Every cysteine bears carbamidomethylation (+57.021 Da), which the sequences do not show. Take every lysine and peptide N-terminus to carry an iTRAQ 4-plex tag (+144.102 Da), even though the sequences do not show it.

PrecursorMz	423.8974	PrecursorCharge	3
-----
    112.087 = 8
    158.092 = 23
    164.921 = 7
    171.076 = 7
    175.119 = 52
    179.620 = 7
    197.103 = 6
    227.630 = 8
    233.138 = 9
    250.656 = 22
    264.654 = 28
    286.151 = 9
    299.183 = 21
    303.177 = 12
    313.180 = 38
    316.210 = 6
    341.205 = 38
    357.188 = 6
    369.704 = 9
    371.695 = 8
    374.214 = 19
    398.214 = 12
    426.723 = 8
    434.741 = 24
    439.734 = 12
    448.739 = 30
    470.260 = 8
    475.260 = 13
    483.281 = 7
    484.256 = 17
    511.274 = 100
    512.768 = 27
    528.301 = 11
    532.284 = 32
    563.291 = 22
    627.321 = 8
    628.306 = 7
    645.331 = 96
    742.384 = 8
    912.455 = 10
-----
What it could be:
- GRP(+15.99)GPP(+15.99)GTAGAR [75%]
Observed mass: 1268.670 Da
Ions assigned: y1 175.12, y3 303.18, y4 374.21, y5 475.26, y6 532.28, y7 645.33, y8 742.38, y8++ 371.70, y10 912.46, b2++ 179.62, b4 528.30, b4++ 264.65, b5++ 313.18, b6++ 369.70, b7++ 398.21, b8++ 448.74, b9++ 484.26, b10++ 512.77, y1-NH3 158.09, y3-NH3 286.15, y4-NH3 357.19, y7-H2O 627.32, y7-NH3 628.31, b2-NH3 341.21, b3-NH3++ 227.63, b4-NH3 511.27, b8-H2O++ 439.73, internal-P(+15.99)G 171.08, imm(R-NH3) 112.09

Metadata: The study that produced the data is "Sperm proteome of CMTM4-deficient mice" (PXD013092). The sample is from Mus musculus. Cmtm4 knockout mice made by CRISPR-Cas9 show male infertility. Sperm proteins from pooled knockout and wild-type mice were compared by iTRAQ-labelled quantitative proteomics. Experimental condition: material: sperm; itraq mix: Cmtm4 knockout and wild type. Proteolytic enzyme: trypsin. The instrument used was Q Exactive.